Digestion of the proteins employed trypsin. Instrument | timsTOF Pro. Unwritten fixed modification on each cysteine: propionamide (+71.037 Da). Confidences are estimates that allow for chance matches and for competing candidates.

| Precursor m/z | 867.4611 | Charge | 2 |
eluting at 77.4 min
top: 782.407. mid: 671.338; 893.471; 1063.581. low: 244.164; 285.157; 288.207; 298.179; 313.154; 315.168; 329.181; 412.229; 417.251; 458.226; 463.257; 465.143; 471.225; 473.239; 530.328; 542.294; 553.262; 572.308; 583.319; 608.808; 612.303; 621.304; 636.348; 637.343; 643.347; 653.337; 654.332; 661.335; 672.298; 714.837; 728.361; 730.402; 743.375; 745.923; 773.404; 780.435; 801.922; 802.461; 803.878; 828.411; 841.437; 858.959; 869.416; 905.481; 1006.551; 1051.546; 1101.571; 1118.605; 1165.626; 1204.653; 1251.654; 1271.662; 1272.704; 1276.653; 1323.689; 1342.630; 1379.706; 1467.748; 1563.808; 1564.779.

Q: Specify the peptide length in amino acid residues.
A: Residues: 17.

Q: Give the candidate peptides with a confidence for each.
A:
1. AVPSGASTGIYEALELR | 99%

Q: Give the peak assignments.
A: 288.207 (y_2) | 417.251 (y_3) | 530.328 (y_4) | 653.337 (b_8-H2O) | 671.338 (b_8) | 728.361 (b_9) | 730.402 (y_6) | 773.404 (y_15-H2O++) | 782.407 (y_15++) | 841.437 (b_10) | 858.959 (precursor-NH3++) | 893.471 (y_7) | 1006.551 (y_8) | 1063.581 (y_9) | 1251.654 (y_11) | 1379.706 (y_13) | 1563.808 (y_15)

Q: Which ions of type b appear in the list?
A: b8, b9 and b10.